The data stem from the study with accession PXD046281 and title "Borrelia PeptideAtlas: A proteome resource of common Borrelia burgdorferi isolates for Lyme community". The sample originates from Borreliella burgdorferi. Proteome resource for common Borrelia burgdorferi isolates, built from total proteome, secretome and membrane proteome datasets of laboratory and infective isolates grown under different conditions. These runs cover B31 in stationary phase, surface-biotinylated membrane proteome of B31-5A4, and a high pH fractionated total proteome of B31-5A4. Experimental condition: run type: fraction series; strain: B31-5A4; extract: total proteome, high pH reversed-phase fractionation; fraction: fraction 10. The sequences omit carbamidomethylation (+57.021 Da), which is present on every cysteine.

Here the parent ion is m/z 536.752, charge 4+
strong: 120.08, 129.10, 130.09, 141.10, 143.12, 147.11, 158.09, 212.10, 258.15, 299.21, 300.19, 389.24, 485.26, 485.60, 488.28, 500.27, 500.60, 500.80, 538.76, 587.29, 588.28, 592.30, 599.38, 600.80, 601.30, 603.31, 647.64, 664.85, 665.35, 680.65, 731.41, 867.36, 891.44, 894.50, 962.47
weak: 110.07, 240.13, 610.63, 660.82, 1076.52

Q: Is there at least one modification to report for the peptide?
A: No.

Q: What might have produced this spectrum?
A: NAEHKEDFPNACKDLNNK [firm, 99%]

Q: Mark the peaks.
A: 110.07 (imm(H)), 120.08 (imm(F)), 129.10 (y1-H2O), 130.09 (y1-NH3), 147.11 (y1), 158.09 (a2), 488.28 (y4), 538.76 (y9++), 587.29 (y10++), 603.31 (y5), 610.63 (y15+++), 660.82 (y11++), 731.41 (y6), 891.44 (y7), 962.47 (y8), 1076.52 (y9)

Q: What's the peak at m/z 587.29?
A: It is y10++ at m/z 587.29: the last 10 residues (PNACKDLNNK), charge 2+.

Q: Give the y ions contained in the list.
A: y1, y4, y5, y6, y7, y8, y9, y10, y11 and y15.